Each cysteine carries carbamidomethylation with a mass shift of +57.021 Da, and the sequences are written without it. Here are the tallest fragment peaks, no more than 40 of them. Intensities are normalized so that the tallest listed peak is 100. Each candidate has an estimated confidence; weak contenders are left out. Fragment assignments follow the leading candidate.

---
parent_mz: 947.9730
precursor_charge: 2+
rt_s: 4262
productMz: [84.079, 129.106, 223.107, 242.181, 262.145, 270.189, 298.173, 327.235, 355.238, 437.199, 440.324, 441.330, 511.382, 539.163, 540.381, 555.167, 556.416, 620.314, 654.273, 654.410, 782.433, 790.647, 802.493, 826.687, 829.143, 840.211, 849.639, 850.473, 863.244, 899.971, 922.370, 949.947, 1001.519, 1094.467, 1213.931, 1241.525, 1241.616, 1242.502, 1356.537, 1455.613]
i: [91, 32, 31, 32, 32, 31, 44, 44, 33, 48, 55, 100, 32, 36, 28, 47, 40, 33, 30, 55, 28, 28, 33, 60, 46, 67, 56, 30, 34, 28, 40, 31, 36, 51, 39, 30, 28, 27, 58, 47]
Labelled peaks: {"440.324": "b4", "654.410": "b6", "922.370": "y7", "1094.467": "y9", "1241.525": "y10", "1356.537": "y11", "1455.613": "y12"}
Best match: KLVVVDFTASWCGPCR
Posterior probability: 0.90
Modified residues: only the fixed ones; Error: +4.5 ppm; Backbone bonds with an ion: 5 of 15; Residues the ladder does not order: K1-V4, T8-A9, S10-R16

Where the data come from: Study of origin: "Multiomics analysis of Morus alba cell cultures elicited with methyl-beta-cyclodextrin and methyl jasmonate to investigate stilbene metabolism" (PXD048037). Taxon: Morus alba. For digestion, trypsin was used. Tandem mass spectra were obtained on 6550 iFunnel Q-TOF LC/MS by means of CID fragmentation.